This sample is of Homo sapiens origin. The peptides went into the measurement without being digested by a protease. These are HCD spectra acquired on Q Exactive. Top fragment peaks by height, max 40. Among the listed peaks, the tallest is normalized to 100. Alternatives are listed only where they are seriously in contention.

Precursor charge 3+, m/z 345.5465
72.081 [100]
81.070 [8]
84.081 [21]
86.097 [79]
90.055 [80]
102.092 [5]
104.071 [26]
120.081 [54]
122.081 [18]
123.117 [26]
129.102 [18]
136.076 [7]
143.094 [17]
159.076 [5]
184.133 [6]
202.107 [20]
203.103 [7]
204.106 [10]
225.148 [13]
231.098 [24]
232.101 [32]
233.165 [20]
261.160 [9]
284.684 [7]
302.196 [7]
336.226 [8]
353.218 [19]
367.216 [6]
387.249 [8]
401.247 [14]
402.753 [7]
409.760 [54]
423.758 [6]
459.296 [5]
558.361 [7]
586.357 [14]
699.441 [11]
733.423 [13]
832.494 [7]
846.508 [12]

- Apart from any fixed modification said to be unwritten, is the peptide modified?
  Negative.

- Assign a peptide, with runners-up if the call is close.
  KEKSIFLVA [high]

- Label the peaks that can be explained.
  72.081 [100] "Imm-V"
81.070 [8] "n/a"
84.081 [21] "Imm-K-17"
86.097 [79] "Imm-L/I"
90.055 [80] "y1"
102.092 [5] "n/a"
104.071 [26] "n/a"
120.081 [54] "Imm-F"
122.081 [18] "n/a"
123.117 [26] "n/a"
129.102 [18] "n/a"
136.076 [7] "n/a"
143.094 [17] "n/a"
159.076 [5] "n/a"
184.133 [6] "n/a"
202.107 [20] "n/a"
203.103 [7] "n/a"
204.106 [10] "n/a"
225.148 [13] "n/a"
231.098 [24] "n/a"
232.101 [32] "n/a"
233.165 [20] "internal-IF-28"
261.160 [9] "internal-IF"
284.684 [7] "n/a"
302.196 [7] "n/a"
336.226 [8] "n/a"
353.218 [19] "n/a"
367.216 [6] "b6^2"
387.249 [8] "n/a"
401.247 [14] "n/a"
402.753 [7] "n/a"
409.760 [54] "n/a"
423.758 [6] "b7^2"
459.296 [5] "n/a"
558.361 [7] "a5"
586.357 [14] "b5"
699.441 [11] "n/a"
733.423 [13] "b6"
832.494 [7] "n/a"
846.508 [12] "b7"

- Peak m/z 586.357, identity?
  Identity of m/z 586.357: b5 - the first 5 residues (KEKSI), charge 1+.